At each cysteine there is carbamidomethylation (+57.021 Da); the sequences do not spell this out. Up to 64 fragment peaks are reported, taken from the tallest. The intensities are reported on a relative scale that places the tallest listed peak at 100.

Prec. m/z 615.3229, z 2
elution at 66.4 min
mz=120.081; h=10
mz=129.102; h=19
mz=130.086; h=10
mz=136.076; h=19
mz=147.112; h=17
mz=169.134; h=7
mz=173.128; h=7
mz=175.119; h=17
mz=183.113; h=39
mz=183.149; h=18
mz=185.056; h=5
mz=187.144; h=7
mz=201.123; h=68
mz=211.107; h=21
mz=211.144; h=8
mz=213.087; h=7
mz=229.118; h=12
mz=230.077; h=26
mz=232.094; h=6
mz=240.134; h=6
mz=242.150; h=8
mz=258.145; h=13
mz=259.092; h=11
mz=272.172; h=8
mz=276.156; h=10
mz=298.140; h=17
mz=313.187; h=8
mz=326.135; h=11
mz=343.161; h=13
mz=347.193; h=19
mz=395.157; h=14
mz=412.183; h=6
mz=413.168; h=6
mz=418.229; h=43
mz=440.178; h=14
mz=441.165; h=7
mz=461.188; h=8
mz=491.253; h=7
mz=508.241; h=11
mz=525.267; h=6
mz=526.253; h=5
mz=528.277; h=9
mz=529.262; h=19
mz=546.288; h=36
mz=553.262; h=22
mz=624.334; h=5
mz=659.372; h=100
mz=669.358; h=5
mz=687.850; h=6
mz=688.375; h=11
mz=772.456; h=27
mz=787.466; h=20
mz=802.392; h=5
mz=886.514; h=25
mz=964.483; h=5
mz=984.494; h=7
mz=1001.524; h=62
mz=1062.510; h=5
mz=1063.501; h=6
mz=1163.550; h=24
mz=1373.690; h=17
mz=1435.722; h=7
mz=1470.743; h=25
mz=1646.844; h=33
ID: EVDNILQAAEK
Match confidence: 99%
Mods: none
Elemental formula: C52H88N14O20
Calculated mass: 1228.6299 Da
Precursor mass error: +1.1 ppm
Explained intensity: 57%
Protein match: Coiled-coil domain-containing protein 39 (g.26357, A0A1B6ELZ2)
Location: 379-389
Measured neutral mass: 1228.631 Da
Residues whose order the peaks leave open: E1-V2, D3-N4
Explained peaks: 147.112 y1+ +K, 276.156 y2+ +E, 347.193 y3+ +A, 418.229 y4+ +A, 546.288 y5+ +Q, 659.372 y6+ +L, 772.456 y7+ +I, 1001.524 y9+ +DN, 229.118 b2+ +EV, 129.102 y1-H2O+, 130.086 y1-NH3+, 258.145 y2-H2O+, 528.277 y5-H2O+, 529.262 y5-NH3+, 984.494 y9-NH3+, 211.107 b2-H2O+, 326.135 b3-H2O+, 440.178 b4-H2O+, 441.165 b4-NH3+, 553.262 b5-H2O+, 201.123 a2+, 230.077 internal DN, 242.150 internal LQ, 313.187 internal LQA, 343.161 internal DNI

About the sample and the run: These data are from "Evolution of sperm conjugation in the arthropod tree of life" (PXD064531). Recorded for this sample: organism: Cuerna striata; material: spermatostyles (pooled from several males); extract: SDS-PAGE gel slice, in-gel tryptic digest; fraction: gel slice 2. The digesting enzyme was trypsin. Acquisition was done on Orbitrap Fusion Lumos.